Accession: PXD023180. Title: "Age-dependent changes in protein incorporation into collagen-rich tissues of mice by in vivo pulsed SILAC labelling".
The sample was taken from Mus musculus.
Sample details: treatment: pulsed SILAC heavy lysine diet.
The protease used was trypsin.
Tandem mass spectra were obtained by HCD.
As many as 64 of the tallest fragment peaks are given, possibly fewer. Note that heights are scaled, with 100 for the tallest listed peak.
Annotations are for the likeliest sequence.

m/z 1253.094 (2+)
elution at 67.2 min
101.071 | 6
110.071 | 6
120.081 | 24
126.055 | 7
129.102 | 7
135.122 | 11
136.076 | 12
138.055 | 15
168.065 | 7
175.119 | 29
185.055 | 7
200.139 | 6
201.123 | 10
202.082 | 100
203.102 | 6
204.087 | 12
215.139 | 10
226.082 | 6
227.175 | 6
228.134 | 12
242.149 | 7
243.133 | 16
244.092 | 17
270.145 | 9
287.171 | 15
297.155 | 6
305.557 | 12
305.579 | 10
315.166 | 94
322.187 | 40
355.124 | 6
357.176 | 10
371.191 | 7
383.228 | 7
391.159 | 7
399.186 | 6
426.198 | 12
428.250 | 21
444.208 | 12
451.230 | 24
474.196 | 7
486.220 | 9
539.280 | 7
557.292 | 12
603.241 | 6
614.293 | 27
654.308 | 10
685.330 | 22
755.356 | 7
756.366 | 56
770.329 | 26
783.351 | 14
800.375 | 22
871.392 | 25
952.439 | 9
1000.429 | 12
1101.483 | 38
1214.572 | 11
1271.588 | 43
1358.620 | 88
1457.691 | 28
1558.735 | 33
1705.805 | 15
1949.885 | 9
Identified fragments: 202.08 is b2; 315.17 is b3; 1358.62 is y12; 756.37 is y6; 1271.59 is y11; 322.19 is y2; 1101.48 is y9; 1558.74 is y14; 175.12 is y1; 1457.69 is y13; 614.29 is y4; 871.39 is y7; 120.08 is imm(F); 451.23 is y3; 800.38 is b7; 685.33 is y5; 428.25 is b4; 244.09 is int(EN); 243.13 is int(LE); 287.17 is a3; 1705.81 is y15; 783.35 is b7-NH3; 557.29 is b5; 136.08 is imm(Y); 228.13 is int(NI); 1000.43 is y8; 1214.57 is y10; 357.18 is int(LEN); 654.31 is b6-NH3; 201.12 is int(TV); 215.14 is int(LT); 486.22 is int(LENE); 391.16 is int(NEF); 185.06 is b2-NH3; 539.28 is b5-H2O; 226.08 is int(EN-H2O); 227.18 is int(IL); 297.16 is b3-H2O; 200.14 is int(NI-CO)
Sequence: SNILENEFTVSGLTEDAAYEFR
Confidence: high
Modifications: none | Theoretical neutral mass: 2504.1707 Da | Explained intensity: 80% | Backbone bonds with an ion: 19 of 21 | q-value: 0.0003 | Protein match: Titin (Ttn, A2ASS6) | Organism: Mus musculus | Peptide ends: one end was not made by the enzyme